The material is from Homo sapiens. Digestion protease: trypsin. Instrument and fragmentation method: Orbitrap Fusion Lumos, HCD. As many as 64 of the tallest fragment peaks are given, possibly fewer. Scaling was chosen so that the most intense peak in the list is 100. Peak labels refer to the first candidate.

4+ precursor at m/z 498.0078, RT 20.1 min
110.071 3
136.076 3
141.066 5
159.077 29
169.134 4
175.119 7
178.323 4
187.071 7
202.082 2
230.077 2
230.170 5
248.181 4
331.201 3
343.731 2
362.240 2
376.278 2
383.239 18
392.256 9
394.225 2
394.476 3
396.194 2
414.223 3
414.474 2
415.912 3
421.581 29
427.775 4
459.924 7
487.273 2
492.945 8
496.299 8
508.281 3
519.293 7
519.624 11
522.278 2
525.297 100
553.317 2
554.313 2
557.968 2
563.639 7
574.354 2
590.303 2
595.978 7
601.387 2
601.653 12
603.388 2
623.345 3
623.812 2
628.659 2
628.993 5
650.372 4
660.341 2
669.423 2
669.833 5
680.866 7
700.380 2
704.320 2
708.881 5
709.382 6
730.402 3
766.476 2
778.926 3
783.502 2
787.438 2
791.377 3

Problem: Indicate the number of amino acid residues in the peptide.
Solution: Length: 16 residues.

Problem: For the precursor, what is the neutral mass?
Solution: Evaluating 4 × (m/z − 1.00728) gives 1988.002 Da.

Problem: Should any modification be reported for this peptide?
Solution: Yes, specifically a TMT 6/10/11-plex tag on K15.

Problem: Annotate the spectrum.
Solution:
110.071	imm. H
159.077	a2
175.119	y1
187.071	b2
202.082	int. ND-CO
230.077	int. ND
230.170	whole tag
331.201	y7³⁺
343.731	y4²⁺
383.239	y8³⁺
392.256	y5²⁺
421.581	y9³⁺
427.775	y6²⁺
459.924	y10³⁺
492.945	y11³⁺
496.299	y7²⁺
525.297	y12³⁺
563.639	y13³⁺
574.354	y8²⁺
601.653	y14³⁺
669.423	y4-NH3
680.866	y10-NH3²⁺
730.402	y11-NH3²⁺
766.476	y5-NH3
778.926	y12-NH3²⁺
783.502	y5
787.438	y12²⁺

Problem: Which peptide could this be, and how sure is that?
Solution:
- DANDPVDDRHAPPGK[TMT6plex]R (99%)

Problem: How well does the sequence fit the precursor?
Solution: The deviation from the calculated m/z of 498.0079 is -0.3 ppm.